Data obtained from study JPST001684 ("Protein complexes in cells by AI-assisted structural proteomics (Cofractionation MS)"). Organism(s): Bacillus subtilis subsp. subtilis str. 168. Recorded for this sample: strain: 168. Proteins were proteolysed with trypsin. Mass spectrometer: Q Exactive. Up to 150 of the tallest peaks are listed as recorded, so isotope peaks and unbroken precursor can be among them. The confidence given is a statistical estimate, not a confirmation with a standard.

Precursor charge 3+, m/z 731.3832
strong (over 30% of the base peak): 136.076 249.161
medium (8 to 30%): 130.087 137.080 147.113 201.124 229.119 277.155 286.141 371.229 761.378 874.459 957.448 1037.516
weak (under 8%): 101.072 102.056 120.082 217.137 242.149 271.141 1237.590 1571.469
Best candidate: LDGLVDLINTTYLDEGALEK (90%)
Theoretical neutral mass: 2191.1260 Da
Error: +0.8 ppm
Share of listed intensity explained: 87%
Stretches of unproven order: L1-D2, L4-T11, D14-E19
Explained peaks: 102.056 = imm E, 130.087 = y1-NH3, 136.076 = imm Y, 137.080 = imm Y isotope, 147.113 = y1, 201.124 = a2, 229.119 = b2, 242.149 = int GAL, 249.161 = int YL-CO, 277.155 = int YL, 286.141 = b3, 371.229 = y3-H2O, 761.378 = y7, 874.459 = y8, 1037.516 = y9